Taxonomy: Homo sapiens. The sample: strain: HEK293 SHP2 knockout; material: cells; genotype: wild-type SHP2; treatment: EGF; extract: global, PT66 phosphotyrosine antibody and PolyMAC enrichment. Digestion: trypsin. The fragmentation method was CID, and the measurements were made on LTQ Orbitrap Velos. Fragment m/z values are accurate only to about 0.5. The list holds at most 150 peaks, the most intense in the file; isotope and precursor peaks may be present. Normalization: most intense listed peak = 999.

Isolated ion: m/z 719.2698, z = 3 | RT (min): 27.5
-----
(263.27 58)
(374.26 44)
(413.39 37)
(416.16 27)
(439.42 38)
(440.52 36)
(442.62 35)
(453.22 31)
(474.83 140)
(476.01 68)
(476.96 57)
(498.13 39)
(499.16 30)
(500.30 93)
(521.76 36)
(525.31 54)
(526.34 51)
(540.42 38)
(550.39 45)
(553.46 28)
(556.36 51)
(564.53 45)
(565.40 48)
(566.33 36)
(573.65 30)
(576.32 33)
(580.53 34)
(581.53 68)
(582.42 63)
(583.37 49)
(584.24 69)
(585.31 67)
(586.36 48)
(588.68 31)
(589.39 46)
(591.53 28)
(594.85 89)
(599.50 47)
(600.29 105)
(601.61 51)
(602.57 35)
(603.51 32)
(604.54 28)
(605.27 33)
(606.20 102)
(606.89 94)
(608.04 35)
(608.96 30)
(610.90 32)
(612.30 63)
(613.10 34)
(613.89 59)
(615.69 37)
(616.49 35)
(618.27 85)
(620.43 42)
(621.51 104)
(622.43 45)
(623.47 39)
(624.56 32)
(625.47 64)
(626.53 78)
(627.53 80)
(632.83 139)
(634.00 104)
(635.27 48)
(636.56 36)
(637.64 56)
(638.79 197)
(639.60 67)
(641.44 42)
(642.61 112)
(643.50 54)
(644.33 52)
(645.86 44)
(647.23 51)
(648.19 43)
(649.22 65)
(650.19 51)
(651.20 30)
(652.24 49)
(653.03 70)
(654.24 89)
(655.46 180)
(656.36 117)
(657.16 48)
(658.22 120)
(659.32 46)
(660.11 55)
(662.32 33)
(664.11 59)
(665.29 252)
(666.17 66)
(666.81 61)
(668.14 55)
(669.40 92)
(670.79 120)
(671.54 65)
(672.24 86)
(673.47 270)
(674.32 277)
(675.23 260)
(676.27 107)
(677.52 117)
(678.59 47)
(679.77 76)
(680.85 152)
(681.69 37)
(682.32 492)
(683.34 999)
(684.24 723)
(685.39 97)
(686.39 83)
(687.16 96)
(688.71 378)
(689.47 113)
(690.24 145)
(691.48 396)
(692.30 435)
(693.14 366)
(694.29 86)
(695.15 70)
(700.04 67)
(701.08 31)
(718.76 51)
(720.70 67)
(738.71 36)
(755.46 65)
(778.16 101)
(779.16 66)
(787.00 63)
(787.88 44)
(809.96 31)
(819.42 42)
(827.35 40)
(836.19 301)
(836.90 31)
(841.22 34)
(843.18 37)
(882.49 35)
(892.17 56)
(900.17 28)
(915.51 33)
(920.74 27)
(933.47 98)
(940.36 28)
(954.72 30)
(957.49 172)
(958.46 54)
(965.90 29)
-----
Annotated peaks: 500.30 (y9++) | 525.31 (y5) | 606.20 (y11-H3PO4++ or y16-H3PO4+++) | 638.79 (y16+++) | 655.46 (y11++) | 692.30 (b11-H2O++) | 778.16 (y13++) | 836.19 (y14++) | 957.49 (y16++)
Matches:
1. ELDQDM[+15.9949]VT[+79.9663]EDEDDPGSHK [very likely]
Elemental formula: C82H127N22O42PS; Theoretical neutral mass: 2154.7937 Da; Precursor error: -2.8 ppm; Matched intensity: 12%; Stretches of unproven order: E1-L2, D3-Q4, M6-V7, T8-E9, D10-D13, P14-K18